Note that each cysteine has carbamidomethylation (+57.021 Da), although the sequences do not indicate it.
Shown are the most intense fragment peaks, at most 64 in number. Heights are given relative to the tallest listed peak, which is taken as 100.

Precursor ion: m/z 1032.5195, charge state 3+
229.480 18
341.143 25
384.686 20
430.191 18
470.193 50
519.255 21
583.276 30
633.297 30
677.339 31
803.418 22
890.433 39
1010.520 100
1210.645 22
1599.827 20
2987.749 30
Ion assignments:
677.339,y_5+
1010.520,y_8+
1210.645,y_10+
1599.827,y_13+
341.143,b_3+
470.193,b_4+
583.276,b_5+
Peptide: DPQEIINNMVDNIEFLSIPHVYTTHR (good)
PTMs: none
Share of listed intensity explained: 59%
Cleavages seen: 7 of 25
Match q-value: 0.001
Order not fixed by the main ion series: D1-Q3, I6-I13, E14-L16, S17-I18, P19-V21, Y22-R26

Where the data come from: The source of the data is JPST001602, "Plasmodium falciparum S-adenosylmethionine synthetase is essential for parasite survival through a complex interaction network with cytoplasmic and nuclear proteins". Sample details: organism: Plasmodium falciparum; strain: NF54; extract: streptavidin pull-down of biotinylated proteins; method: nanoLC-MS/MS Orbitrap Exploris 480 DDA positive mode. The proteins underwent trypsin digestion. Dissociation method: HCD.